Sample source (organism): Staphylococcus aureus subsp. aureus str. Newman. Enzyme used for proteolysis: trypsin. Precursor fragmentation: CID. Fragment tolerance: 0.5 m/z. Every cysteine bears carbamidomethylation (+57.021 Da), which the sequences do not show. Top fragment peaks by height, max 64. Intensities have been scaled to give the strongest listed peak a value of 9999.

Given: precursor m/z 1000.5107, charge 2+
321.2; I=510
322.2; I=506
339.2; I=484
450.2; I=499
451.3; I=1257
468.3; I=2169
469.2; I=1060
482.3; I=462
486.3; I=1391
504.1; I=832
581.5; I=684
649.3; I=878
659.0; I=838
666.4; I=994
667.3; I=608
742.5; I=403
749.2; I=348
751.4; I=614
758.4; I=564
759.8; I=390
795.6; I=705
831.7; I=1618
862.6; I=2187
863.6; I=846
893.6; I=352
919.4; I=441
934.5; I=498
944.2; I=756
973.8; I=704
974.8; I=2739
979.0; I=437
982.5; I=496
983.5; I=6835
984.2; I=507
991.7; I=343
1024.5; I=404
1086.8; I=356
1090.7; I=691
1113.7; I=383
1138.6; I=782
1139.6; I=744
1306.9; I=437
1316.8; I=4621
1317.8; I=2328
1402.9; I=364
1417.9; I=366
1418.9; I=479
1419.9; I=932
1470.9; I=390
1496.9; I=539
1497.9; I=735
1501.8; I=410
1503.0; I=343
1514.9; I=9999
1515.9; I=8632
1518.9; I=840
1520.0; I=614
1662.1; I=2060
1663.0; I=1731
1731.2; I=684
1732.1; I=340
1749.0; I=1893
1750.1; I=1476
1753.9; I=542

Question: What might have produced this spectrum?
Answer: NHSFPTPEVEPAIVAYTK, 99%

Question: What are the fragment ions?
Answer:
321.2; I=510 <b3-H2O>
322.2; I=506 <?>
339.2; I=484 <b3>
450.2; I=499 <?>
451.3; I=1257 <?>
468.3; I=2169 <b4-H2O>
469.2; I=1060 <?>
482.3; I=462 <y4>
486.3; I=1391 <b4>
504.1; I=832 <?>
581.5; I=684 <y5>
649.3; I=878 <?>
659.0; I=838 <y12^2+>
666.4; I=994 <b6-H2O>
667.3; I=608 <?>
742.5; I=403 <?>
749.2; I=348 <?>
751.4; I=614 <?>
758.4; I=564 <?>
759.8; I=390 <?>
795.6; I=705 <?>
831.7; I=1618 <y15^2+>
862.6; I=2187 <y8>
863.6; I=846 <y8 isotope>
893.6; I=352 <b8-NH3>
919.4; I=441 <?>
934.5; I=498 <?>
944.2; I=756 <?>
973.8; I=704 <y9-H2O>
974.8; I=2739 <?>
979.0; I=437 <?>
982.5; I=496 <?>
983.5; I=6835 <?>
984.2; I=507 <?>
991.7; I=343 <?>
1024.5; I=404 <?>
1086.8; I=356 <?>
1090.7; I=691 <y10>
1113.7; I=383 <?>
1138.6; I=782 <b10>
1139.6; I=744 <?>
1306.9; I=437 <?>
1316.8; I=4621 <y12>
1317.8; I=2328 <y12 isotope>
1402.9; I=364 <b13-NH3>
1417.9; I=366 <y13>
1418.9; I=479 <?>
1419.9; I=932 <b13>
1470.9; I=390 <?>
1496.9; I=539 <y14-H2O>
1497.9; I=735 <y14-NH3>
1501.8; I=410 <b14-NH3>
1503.0; I=343 <?>
1514.9; I=9999 <y14>
1515.9; I=8632 <y14 isotope>
1518.9; I=840 <b14>
1520.0; I=614 <b14 isotope>
1662.1; I=2060 <y15>
1663.0; I=1731 <y15 isotope>
1731.2; I=684 <y16-H2O>
1732.1; I=340 <?>
1749.0; I=1893 <y16>
1750.1; I=1476 <y16 isotope>
1753.9; I=542 <?>

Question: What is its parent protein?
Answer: D-alanine aminotransferase (dat, P63511), residues 100 to 117.

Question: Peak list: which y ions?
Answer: y4, y5, y8, y10, y12, y13, y14, y15 and y16.

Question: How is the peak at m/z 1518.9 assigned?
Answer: The ion at m/z 1518.9 is b14, corresponding to the first 14 residues (NHSFPTPEVEPAIV), charge 1+.

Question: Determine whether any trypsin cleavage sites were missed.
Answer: None were missed.